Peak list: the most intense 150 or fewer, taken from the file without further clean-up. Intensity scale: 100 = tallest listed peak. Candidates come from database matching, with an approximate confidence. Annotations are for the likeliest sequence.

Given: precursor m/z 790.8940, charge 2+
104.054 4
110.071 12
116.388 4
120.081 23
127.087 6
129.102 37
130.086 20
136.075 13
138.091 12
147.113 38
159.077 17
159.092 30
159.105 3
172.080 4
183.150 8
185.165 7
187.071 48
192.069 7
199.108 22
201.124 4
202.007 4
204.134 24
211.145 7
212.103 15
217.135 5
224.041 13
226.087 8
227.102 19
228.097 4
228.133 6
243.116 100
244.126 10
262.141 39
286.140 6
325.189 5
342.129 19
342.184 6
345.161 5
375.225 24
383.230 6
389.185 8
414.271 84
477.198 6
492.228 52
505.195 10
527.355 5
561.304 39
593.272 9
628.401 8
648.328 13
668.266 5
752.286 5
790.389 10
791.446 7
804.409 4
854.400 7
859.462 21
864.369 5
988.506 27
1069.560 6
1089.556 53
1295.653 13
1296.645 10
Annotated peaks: 147.113 y1 +K | 204.134 y2 +G | 414.271 y4 +PL | 527.355 y5 +I | 628.401 y6 +T | 1069.560 y9 +DYY | 1295.653 y11 +PE | 648.328 y11^2 | 187.071 b2 +GE | 286.140 b3 +V | 129.102 y1-18 | 130.086 y1-17 | 159.077 a2 | 342.129 internal PED | 505.195 internal PEDY | 136.075 imm(Y)
Plausible peptides:
* GEVPEDYYTIPLGK 99%
Modified residues: none; Molecular formula: C73H109N15O24; Mass error: -2.2 ppm; Protein: Acetoin:2,6-dichlorophenolindophenol oxidoreductase subunit beta (acoB, O34591); Protein's organism: Bacillus subtilis; Observed mass: 1579.773 Da

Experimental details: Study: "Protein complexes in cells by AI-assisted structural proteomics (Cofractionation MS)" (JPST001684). The biological material was derived from Bacillus subtilis subsp. subtilis str. 168. The study maps protein–protein interactions in Bacillus subtilis by combining in-cell crosslinking MS, co-fractionation MS and AlphaFold-Multimer structure prediction. In this co-fractionation dataset, lysates of cells crosslinked in vivo with DSSO and of untreated cells (three replicates each) were separated by size exclusion chromatography and fractions analysed by label-free LC-MS/MS to compare co-elution profiles. Experimental condition: strain: 168. The digesting enzyme was trypsin. Acquired on Q Exactive.